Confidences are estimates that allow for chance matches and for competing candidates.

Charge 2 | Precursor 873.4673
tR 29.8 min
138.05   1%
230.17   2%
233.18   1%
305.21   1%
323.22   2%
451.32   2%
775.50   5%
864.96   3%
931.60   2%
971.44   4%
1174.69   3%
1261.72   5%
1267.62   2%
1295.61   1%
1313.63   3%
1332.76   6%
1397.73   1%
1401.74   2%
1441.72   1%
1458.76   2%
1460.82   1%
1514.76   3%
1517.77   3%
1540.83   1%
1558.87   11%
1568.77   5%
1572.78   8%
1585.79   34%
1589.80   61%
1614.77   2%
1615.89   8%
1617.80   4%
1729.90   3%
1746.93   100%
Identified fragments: y1 +K(tmtpro) (451.32); y4 +PNL (775.50); y5 +R (931.60); y8 +GGE (1174.69); y9 +S (1261.72); y10 +A (1332.76); y12 +GA (1460.82); b11 (971.44); b14 +PNL (1295.61); y13-NH3 (1540.83); a14 (1267.62); precursor-NH3²⁺ (864.96); intact tag (305.21)
Proposed sequence: MGPGAASGGERPNLK(tmtpro), probability 90%
Elemental formula: C67[13C]7H125N21[15N]2O23S
Calculated monoisotopic mass: 1744.9215 Da
Mass error: -0.8 ppm
Intensity explained: 13%
Backbone bonds with an ion: 7 of 14
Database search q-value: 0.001
Precursor neutral mass: 1744.920 Da
Residues whose order the peaks leave open: M1-P3, G4-A5, G8-E10, P12-L14

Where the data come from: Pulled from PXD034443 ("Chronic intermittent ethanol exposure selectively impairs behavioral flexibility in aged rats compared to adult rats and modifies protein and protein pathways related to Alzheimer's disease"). Biological source: Rattus norvegicus. Proteolysis: trypsin. Mass spectrometer: Q Exactive HF.